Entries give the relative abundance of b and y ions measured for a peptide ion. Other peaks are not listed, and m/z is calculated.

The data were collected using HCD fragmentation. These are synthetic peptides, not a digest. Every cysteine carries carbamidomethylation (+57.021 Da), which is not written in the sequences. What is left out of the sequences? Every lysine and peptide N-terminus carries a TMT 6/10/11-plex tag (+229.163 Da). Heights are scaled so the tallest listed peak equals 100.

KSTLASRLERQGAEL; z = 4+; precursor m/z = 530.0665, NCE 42
- 915.489=30 (y8)
- 802.405=39 (y7)
- 765.915=30 (y14^2+)
- 673.363=30 (y6)
- 671.875=12 (y12^2+)
- 615.333=30 (y11^2+)
- 596.028=12 (b12^3+)
- 536.299=9 (y9^2+)
- 534.335=64 (b10^3+)
- 523.834=48 (b6^2+)
- 482.301=52 (b9^3+)
- 480.318=76 (b5^2+)
- 444.800=82 (b4^2+)
- 401.592=24 (b7^3+)
- 388.258=100 (b3^2+)
- 337.734=15 (b2^2+)
- 294.218=42 (b1^2+)
- 132.102=94 (y1)

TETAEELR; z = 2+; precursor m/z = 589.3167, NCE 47
- 890.430=14 (b6)
- 847.416=6 (y7)
- 761.388=37 (b5)
- 718.373=10 (y6)
- 632.345=40 (b4)
- 617.325=7 (y5)
- 561.308=36 (b3)
- 460.260=30 (b2)
- 417.246=14 (y3)
- 331.218=17 (b1)
- 288.203=74 (y2)
- 175.119=100 (y1)

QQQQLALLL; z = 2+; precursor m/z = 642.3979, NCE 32
- 1152.694=2 (b8)
- 1039.610=51 (b7)
- 926.526=100 (b6)
- 855.489=24 (b5)
- 742.405=73 (b4)
- 614.346=16 (b3)
- 486.287=11 (b2)
- 358.270=2 (y3)
- 358.229=5 (b1)
- 245.186=30 (y2)
- 132.102=10 (y1)

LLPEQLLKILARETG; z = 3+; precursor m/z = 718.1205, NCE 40
- 1697.016=6 (y13)
- 1470.921=3 (y11)
- 1342.862=7 (y10)
- 1229.778=9 (y9)
- 1116.694=7 (y8)
- 1036.660=6 (b7)
- 923.576=6 (b6)
- 905.554=22 (y14^2+)
- 849.012=70 (y13^2+)
- 846.065=6 (b11^2+)
- 810.492=20 (b5)
- 800.485=4 (y12^2+)
- 759.436=13 (y7)
- 754.005=10 (b9^2+)
- 735.964=16 (y11^2+)
- 697.463=28 (b8^2+)
- 682.434=26 (b4)
- 671.935=6 (y10^2+)
- 646.352=12 (y6)
- 615.393=7 (y9^2+)
- 533.268=13 (y5)
- 462.231=7 (y4)
- 456.338=84 (b2)
- 343.254=100 (b1)
- 177.087=4 (y2)

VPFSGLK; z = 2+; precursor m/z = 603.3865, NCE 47
- 877.534=39 (y6)
- 780.482=18 (y5)
- 717.413=4 (b5)
- 660.392=3 (b4)
- 633.413=48 (y4)
- 573.360=3 (b3)
- 546.381=31 (y3)
- 489.360=17 (y2)
- 426.291=4 (b2)
- 376.276=80 (y1)
- 329.239=100 (b1)

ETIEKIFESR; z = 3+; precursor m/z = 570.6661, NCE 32
- 768.440=16 (b9^2+)
- 724.924=100 (b8^2+)
- 702.387=4 (b4)
- 676.393=10 (y9^2+)
- 660.402=16 (b7^2+)
- 625.869=1 (y8^2+)
- 586.868=18 (b6^2+)
- 573.345=3 (b3)
- 569.327=2 (y7^2+)
- 538.262=1 (y4)
- 530.326=13 (b5^2+)
- 504.806=6 (y6^2+)
- 460.260=3 (b2)
- 359.213=3 (b1)
- 262.151=44 (y2)
- 175.119=7 (y1)

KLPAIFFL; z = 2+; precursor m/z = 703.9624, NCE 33
- 1128.755=5 (b6)
- 981.686=8 (b5)
- 868.602=6 (b4)
- 707.413=2 (y6)
- 700.512=8 (b2)
- 638.415=32 (b7^2+)
- 587.428=8 (b1)
- 564.881=100 (b6^2+)
- 491.347=85 (b5^2+)
- 434.805=51 (b4^2+)
- 426.239=2 (y3)
- 279.170=15 (y2)

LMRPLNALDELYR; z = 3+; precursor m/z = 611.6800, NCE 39
- 1382.766=6 (b10)
- 1253.724=7 (b9)
- 1203.637=28 (y10)
- 1106.584=6 (y9)
- 1025.613=3 (b7)
- 993.500=21 (y8)
- 954.576=2 (b6)
- 879.457=16 (y7)
- 829.961=7 (b12^2+)
- 808.420=15 (y6)
- 748.429=12 (b11^2+)
- 745.893=6 (y12^2+)
- 727.449=1 (b4)
- 695.336=25 (y5)
- 691.887=63 (b10^2+)
- 680.373=2 (y11^2+)
- 630.396=3 (b3)
- 627.366=100 (b9^2+)
- 602.322=1 (y10^2+)
- 580.309=50 (y4)
- 569.852=9 (b8^2+)
- 513.310=13 (b7^2+)
- 477.791=9 (b6^2+)
- 474.295=17 (b2)
- 451.266=21 (y3)
- 420.770=2 (b5^2+)
- 364.228=1 (b4^2+)
- 343.254=24 (b1)
- 338.182=8 (y2)
- 315.702=10 (b3^2+)
- 175.119=53 (y1)

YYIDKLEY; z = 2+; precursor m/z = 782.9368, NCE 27
- 1172.640=16 (y7)
- 1009.577=9 (y6)
- 896.493=10 (y5)
- 784.408=62 (b4)
- 781.466=57 (y4)
- 692.400=100 (b7^2+)
- 669.381=13 (b3)
- 627.879=31 (b6^2+)
- 571.337=16 (b5^2+)
- 556.297=16 (b2)
- 393.234=33 (b1)

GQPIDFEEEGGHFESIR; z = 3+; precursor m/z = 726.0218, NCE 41
- 1551.671=1 (y13)
- 1436.644=2 (y12)
- 1388.653=1 (b11)
- 1289.576=3 (y11)
- 1160.533=7 (y10)
- 1145.568=2 (b8)
- 1031.490=9 (y9)
- 1016.525=5 (b7)
- 902.448=18 (y8)
- 887.482=8 (b6)
- 845.426=5 (y7)
- 788.405=6 (y6)
- 740.414=69 (b5)
- 651.346=25 (y5)
- 625.387=12 (b4)
- 512.303=6 (b3)
- 504.278=11 (y4)
- 451.728=2 (y8^2+)
- 423.217=1 (y7^2+)
- 415.250=100 (b2)
- 394.706=5 (y6^2+)
- 375.235=14 (y3)
- 326.177=13 (y5^2+)
- 288.203=4 (y2)
- 287.192=15 (b1)
- 175.119=22 (y1)

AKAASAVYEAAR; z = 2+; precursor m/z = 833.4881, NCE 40
- 1349.783=8 (b9)
- 1220.740=7 (b8)
- 1057.677=22 (b7)
- 1008.511=17 (y10)
- 958.609=26 (b6)
- 937.474=15 (y9)
- 887.571=21 (b5)
- 866.437=9 (y8)
- 800.539=18 (b4)
- 779.405=8 (y7)
- 746.432=7 (b11^2+)
- 729.502=20 (b3)
- 710.914=19 (b10^2+)
- 708.367=5 (y6)
- 683.388=10 (y11^2+)
- 675.395=42 (b9^2+)
- 658.465=29 (b2)
- 610.874=34 (b8^2+)
- 609.299=12 (y5)
- 529.342=92 (b7^2+)
- 479.808=97 (b6^2+)
- 446.236=12 (y4)
- 317.193=73 (y3)
- 301.207=26 (b1)
- 246.156=12 (y2)
- 175.119=100 (y1)

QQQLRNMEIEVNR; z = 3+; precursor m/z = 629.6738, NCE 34
- 1004.483=1 (y8)
- 856.951=3 (b12^2+)
- 799.930=1 (b11^2+)
- 765.396=1 (y12^2+)
- 759.400=2 (y6)
- 750.396=6 (b10^2+)
- 727.430=1 (b4)
- 685.874=2 (b9^2+)
- 630.357=100 (y5)
- 629.332=25 (b8^2+)
- 614.346=3 (b3)
- 517.273=1 (y4)
- 486.287=1 (b2)
- 442.269=2 (b5^2+)
- 388.230=3 (y3)
- 358.229=1 (b1)
- 175.119=5 (y1)